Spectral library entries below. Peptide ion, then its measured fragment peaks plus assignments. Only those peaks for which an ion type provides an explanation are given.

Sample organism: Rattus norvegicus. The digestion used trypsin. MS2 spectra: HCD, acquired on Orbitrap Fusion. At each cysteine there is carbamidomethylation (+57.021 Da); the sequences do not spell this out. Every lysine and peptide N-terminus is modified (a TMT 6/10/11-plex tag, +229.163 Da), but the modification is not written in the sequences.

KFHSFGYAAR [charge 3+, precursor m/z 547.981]
120.081 152 = imm(F) / 136.076 317 = imm(Y) / 158.092 338 = y(1)-NH3 / 175.119 867 = y(1)
207.113 160 = int(SF-CO) / 225.098 103 = int(HS) / 229.130 172 = y(2)-NH3 / 230.170 999 = cleaved tag
235.108 91 = int(SF) / 246.156 85 = y(2) / 257.140 67 = int(FH-CO) / 285.135 138 = int(FH)
292.129 212 = int(SFG) / 294.218 349 = b(1)++ / 300.167 150 = y(3)-NH3 / 317.193 75 = y(3)
367.753 291 = b(2)++ / 368.161 63 = int(FGY) / 372.167 66 = int(FHS) / 436.282 575 = b(3)++
470.793 94 = b(4)-H2O++ / 479.798 419 = b(4)++ / 480.257 73 = y(4) / 537.278 315 = y(5)
541.978 70 = p-H2O+++ / 553.333 226 = b(5)++ / 559.434 86 = a(1) / 581.843 876 = b(6)++
587.429 204 = b(1) / 663.375 301 = b(7)++ / 684.346 333 = y(6) / 698.893 102 = b(8)++
699.395 125 = b(8)++ isotope / 706.502 77 = a(2) / 734.497 68 = b(2) / 753.368 54 = y(7)-H2O
771.379 731 = y(7) / 908.437 304 = y(8) / 1055.505 322 = y(9)
Estimated confidence: 0.99

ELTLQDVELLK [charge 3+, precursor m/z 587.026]
187.107 146 = int(DV-CO) / 187.144 22 = int(LT-CO) / 197.128 32 = int(LT-H2O) / 201.123 37 = int(VE-CO)
215.102 29 = int(DV) / 215.139 64 = int(LT) / 229.118 61 = int(VE) / 230.170 309 = cleaved tag
242.150 39 = int(LQ) / 244.093 162 = int(QD) / 331.218 63 = a(1) / 344.145 28 = int(DVE)
357.177 67 = int(LQD) / 359.213 221 = b(1) / 359.250 27 = y(1)-NH3 / 376.276 917 = y(1)
444.302 75 = a(2) / 472.297 356 = b(2) / 489.360 789 = y(2) / 545.350 53 = a(3)
555.335 285 = b(3)-H2O / 573.345 857 = b(3) / 602.444 413 = y(3) / 658.434 62 = a(4)
668.419 101 = b(4)-H2O / 686.429 492 = b(4) / 713.477 85 = y(4)-H2O / 731.487 352 = y(4)
786.493 31 = a(5) / 814.488 179 = b(5) / 830.556 41 = y(5) / 911.504 19 = b(6)-H2O
929.514 999 = b(6) / 945.583 42 = y(6) / 1000.588 15 = a(7) / 1028.583 83 = b(7)
1129.630 22 = a(8) / 1157.625 134 = b(8)
Estimated confidence: 0.99

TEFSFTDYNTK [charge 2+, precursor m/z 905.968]
120.081 88 = imm(F) / 136.076 67 = imm(Y) / 207.113 50 = int(FS-CO) / 217.082 16 = int(TD)
230.170 999 = cleaved tag / 231.113 29 = int(FT-H2O) / 235.108 40 = int(FS) / 249.123 24 = int(FT)
259.107 21 = int(EF-H2O) / 277.118 16 = int(EF) / 278.113 24 = int(YN) / 303.223 169 = a(1)
331.218 236 = b(1) / 346.140 39 = int(EFS-H2O) / 364.150 30 = int(EFS) / 376.276 220 = y(1)
379.162 12 = int(YNT) / 432.266 211 = a(2) / 442.250 39 = b(2)-H2O / 451.183 14 = int(SFTD)
459.313 13 = y(2)-H2O / 460.261 454 = b(2) / 477.324 146 = y(2) / 574.340 32 = y(3)-NH3
579.335 177 = a(3) / 591.367 109 = y(3) / 607.329 214 = b(3) / 666.366 97 = a(4)
694.361 229 = b(4) / 736.420 13 = y(4)-H2O / 737.404 13 = y(4)-NH3 / 754.430 152 = y(4)
813.435 106 = a(5) / 823.420 24 = b(5)-H2O / 841.430 73 = b(5) / 852.431 13 = y(5)-NH3
869.458 48 = y(5) / 914.484 22 = a(6) / 924.467 24 = b(6)-H2O / 942.478 34 = b(6)
970.504 54 = y(6) / 1039.495 39 = b(7)-H2O / 1057.505 277 = b(7) / 1117.574 21 = y(7)
1192.574 25 = a(8) / 1204.603 21 = y(8) / 1220.567 26 = b(8) / 1306.625 11 = a(9)
1334.614 21 = b(9) / 1351.671 13 = y(9)
Estimated confidence: 0.99

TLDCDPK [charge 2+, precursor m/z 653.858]
230.170 472 = cleaved tag / 276.065 13 = int(DC) / 303.223 77 = a(1) / 331.218 144 = b(1)
376.276 155 = y(1) / 416.307 26 = a(2) / 426.292 13 = b(2)-H2O / 444.302 63 = b(2)
455.318 12 = y(2)-H2O / 473.329 999 = y(2) / 559.329 248 = b(3) / 588.356 13 = y(3)
691.365 39 = a(4) / 719.360 45 = b(4) / 748.386 40 = y(4) / 816.377 22 = b(5)-H2O
834.387 482 = b(5) / 863.419 31 = y(5) / 976.497 20 = y(6)
Estimated confidence: 0.99

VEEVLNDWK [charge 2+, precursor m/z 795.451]
159.091 68 = imm(W) / 201.123 21 = int(EV-CO) / 228.134 19 = int(LN) / 229.118 16 = int(EV)
230.077 15 = int(ND) / 230.170 999 = cleaved tag / 231.097 12 = int(EE-CO) / 241.082 21 = int(EE-H2O)
259.092 53 = int(EE) / 301.244 241 = a(1) / 329.239 244 = b(1) / 340.150 21 = int(EEV-H2O)
343.161 44 = int(LND) / 358.161 36 = int(EEV) / 359.250 16 = y(1)-NH3 / 376.276 276 = y(1)
430.286 89 = a(2) / 442.230 12 = int(VLND) / 458.281 352 = b(2) / 545.330 18 = y(2)-NH3
559.329 301 = a(3) / 562.355 626 = y(2) / 587.324 642 = b(3) / 658.398 128 = a(4)
677.382 79 = y(3) / 686.392 321 = b(4) / 771.481 24 = a(5) / 774.399 27 = y(4)-NH3
786.446 14 = p-H2O++ / 791.425 116 = y(4) / 799.476 170 = b(5) / 885.528 13 = a(6)
904.509 119 = y(5) / 913.519 67 = b(6) / 1003.578 55 = y(6) / 1011.519 32 = b(7)-NH3
1028.546 301 = b(7) / 1132.619 41 = y(7) / 1186.628 21 = a(8) / 1214.623 15 = b(8)
1261.661 55 = y(8)
Estimated confidence: 0.99